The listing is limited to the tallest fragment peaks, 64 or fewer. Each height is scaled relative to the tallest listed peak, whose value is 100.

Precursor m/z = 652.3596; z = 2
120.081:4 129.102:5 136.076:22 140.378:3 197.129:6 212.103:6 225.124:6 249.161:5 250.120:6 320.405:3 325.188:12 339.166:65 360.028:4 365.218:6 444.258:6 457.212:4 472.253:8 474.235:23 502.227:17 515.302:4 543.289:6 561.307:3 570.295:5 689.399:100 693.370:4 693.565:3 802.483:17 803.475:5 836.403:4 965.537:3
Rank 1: (pyro)-QLNYIPNLFAK
Probability correct: 99%
Modifications: cyclisation to pyroglutamate on the N-terminus
Error: +5.7 ppm
Explained intensity: 84%
Bond coverage: 5 of 10
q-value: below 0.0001
Protein match: Transcriptional regulator, LacI family (Celly_0704, F0RBS2)
Position in protein: 47-57
Taxon: Cellulophaga lytica
Observed mass: 1302.705 Da
Order taken from the database: Q1-L2, P6-L8, F9-K11
Peak identities: 365.218 -> y_3 +FAK, 689.399 -> y_6 +PNL, 802.483 -> y_7 +I, 965.537 -> y_8 +Y, 225.124 -> b_2 +(pyro)-QL, 339.166 -> b_3 +N, 502.227 -> b_4 +Y, 129.102 -> y_1-18, 197.129 -> a_2, 474.235 -> a_4, 212.103 -> internal-PN, 325.188 -> internal-IPN, 472.253 -> internal-PNLF, 543.289 -> internal-PNLFA, 120.081 -> imm F, 136.076 -> imm Y

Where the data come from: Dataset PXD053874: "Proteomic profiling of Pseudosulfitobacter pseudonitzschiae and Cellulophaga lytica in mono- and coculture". Species in the dataset: Cellulophaga lytica and Pseudosulfitobacter pseudonitzschiae. Experimental condition: material: cells from agar colonies; medium: RMAR agar (1.2% agar). The peptides result from digestion with trypsin. Fragmentation by HCD; spectra measured on Orbitrap Exploris 480.